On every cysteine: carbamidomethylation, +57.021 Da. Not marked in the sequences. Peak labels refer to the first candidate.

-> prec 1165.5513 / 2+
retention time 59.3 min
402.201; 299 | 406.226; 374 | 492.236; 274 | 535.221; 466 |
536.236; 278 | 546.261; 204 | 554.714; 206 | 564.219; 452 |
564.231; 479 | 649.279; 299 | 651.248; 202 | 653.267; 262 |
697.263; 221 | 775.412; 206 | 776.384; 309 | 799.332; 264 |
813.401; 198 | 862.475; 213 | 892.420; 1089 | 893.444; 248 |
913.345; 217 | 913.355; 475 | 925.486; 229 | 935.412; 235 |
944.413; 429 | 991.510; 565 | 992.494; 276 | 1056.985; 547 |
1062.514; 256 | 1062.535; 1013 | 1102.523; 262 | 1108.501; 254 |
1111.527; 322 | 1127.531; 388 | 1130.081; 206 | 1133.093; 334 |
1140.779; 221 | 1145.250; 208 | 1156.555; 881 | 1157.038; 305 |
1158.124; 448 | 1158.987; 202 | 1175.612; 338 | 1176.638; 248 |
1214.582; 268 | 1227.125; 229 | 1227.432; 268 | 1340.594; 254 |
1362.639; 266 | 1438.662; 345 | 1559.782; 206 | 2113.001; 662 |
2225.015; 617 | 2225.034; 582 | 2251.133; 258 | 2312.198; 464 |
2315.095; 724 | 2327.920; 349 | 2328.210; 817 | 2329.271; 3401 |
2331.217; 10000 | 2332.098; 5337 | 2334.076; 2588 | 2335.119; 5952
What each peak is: 406.226 -> y4, 564.219 -> b6, 651.248 -> b7, 892.420 -> y8, 913.355 -> b9, 991.510 -> y9, 1062.535 -> y10, 1156.555 -> precursor-H2O(2+), 1157.038 -> precursor-NH3(2+), 1175.612 -> y11, 1438.662 -> b14
First choice: AFCGGASFDELLAVDELEASTK (90%)
Elemental formula: C101H156N24O37S
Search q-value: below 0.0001
From protein: Enoyl-CoA hydratase/isomerase family protein (D1632_04630, A0A3M7LEP0)
Position in protein: 59-80
Protein's organism: Chryseobacterium nematophagum
Precursor neutral mass: 2329.088 Da
Residues the ladder does not order: A1-A6, F8-D9, E10-L11, D15-E18, A19-K22

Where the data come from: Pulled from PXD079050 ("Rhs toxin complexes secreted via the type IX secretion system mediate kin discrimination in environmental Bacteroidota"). Sample source (organism): Chryseobacterium nematophagum. Sample conditions: material: culture supernatant (secreted proteins); time: overnight culture; extract: TCA precipitation. Digestion protease: trypsin. MS used: timsTOF HT.